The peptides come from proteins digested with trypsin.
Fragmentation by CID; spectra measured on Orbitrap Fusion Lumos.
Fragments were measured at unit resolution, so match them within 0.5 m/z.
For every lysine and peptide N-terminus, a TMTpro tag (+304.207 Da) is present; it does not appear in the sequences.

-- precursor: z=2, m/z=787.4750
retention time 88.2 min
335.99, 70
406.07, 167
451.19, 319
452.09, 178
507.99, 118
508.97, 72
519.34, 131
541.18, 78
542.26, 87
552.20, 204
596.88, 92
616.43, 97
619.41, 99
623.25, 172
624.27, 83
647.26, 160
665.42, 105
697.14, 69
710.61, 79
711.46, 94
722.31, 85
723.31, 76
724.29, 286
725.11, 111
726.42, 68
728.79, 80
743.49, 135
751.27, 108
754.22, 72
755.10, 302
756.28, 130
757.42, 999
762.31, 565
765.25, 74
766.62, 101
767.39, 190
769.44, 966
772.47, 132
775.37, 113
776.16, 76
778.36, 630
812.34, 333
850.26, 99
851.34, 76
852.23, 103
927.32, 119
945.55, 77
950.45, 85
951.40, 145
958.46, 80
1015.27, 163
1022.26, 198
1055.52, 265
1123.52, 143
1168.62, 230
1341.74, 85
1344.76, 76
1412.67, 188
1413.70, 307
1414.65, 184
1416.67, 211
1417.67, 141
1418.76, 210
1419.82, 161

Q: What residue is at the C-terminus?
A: K = lysine.

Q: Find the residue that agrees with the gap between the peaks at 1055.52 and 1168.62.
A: The step is 113.10; leucine or isoleucine (L/I) has residue mass 113.08 and matches it.

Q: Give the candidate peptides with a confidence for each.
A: TIGADFLTK - almost certain, 99%

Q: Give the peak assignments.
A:
m/z 406.07: b1
m/z 451.19: y1
m/z 519.34: b2 or y7-H2O²⁺
m/z 552.20: y2
m/z 647.26: b4
m/z 665.42: y3
m/z 762.31: b5
m/z 778.36: precursor-H2O²⁺
m/z 812.34: y4
m/z 927.32: y5
m/z 1055.52: y7
m/z 1123.52: b8
m/z 1168.62: y8

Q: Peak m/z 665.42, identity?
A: The ion at m/z 665.42 is y3, corresponding to the last 3 residues (LTK), charge 1+.

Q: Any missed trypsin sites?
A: No.

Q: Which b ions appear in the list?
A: b1, b4, b5 and b8.